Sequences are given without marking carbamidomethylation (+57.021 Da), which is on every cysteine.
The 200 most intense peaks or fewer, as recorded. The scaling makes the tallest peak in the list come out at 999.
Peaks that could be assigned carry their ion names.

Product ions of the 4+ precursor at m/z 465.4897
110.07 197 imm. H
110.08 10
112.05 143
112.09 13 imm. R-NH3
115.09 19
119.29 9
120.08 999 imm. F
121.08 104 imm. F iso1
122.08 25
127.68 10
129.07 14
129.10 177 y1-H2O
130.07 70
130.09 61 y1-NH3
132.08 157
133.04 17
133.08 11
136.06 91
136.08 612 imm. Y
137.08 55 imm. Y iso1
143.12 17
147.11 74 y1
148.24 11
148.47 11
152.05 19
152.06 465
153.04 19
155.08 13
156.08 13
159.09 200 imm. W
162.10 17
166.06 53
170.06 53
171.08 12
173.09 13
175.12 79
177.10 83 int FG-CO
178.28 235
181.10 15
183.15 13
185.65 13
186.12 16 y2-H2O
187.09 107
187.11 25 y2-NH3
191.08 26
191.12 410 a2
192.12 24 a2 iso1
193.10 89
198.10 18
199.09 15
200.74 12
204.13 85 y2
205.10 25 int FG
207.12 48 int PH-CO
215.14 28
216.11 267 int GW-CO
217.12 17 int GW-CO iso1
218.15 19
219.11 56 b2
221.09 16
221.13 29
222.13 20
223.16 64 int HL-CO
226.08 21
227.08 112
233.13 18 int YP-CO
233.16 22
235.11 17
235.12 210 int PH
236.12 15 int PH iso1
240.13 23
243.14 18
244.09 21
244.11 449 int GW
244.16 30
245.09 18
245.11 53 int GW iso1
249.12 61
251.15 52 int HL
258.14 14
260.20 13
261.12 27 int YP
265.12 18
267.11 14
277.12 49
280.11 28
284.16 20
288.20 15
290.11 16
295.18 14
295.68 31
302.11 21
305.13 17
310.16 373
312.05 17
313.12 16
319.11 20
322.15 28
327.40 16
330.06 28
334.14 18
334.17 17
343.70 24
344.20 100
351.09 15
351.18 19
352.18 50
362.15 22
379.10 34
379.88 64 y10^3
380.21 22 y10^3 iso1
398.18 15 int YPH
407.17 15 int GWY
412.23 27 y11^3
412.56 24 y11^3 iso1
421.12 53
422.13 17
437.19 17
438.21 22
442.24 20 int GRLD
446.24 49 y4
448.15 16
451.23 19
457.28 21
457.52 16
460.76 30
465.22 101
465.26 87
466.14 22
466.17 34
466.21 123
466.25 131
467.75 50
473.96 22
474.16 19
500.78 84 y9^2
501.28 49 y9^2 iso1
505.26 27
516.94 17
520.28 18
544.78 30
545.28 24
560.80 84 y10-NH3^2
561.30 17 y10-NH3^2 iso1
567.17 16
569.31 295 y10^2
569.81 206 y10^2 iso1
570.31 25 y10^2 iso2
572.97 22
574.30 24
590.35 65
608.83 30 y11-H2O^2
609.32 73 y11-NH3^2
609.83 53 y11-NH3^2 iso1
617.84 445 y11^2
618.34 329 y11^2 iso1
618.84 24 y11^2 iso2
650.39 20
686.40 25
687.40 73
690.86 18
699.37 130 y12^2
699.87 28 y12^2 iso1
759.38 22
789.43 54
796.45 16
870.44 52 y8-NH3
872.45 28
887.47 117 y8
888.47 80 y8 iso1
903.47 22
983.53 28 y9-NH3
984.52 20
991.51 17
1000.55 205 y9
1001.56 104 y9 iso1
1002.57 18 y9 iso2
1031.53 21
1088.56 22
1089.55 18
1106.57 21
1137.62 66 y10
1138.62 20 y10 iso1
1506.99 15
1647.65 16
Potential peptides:
1) AFGWYPHLGRLDNQGK (confidence 0.99)
Modifications: none
Precursor mass error: +1.2 ppm
Cleavages seen: 9 of 15
From protein: Lactadherin (Mfge8, P21956)
Residues: 337-352
Species: Mus musculus

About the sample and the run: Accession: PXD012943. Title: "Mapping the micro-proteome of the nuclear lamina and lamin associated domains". The sample material stems from Mus musculus. The protease here was trypsin. Setup: LTQ Orbitrap, HCD.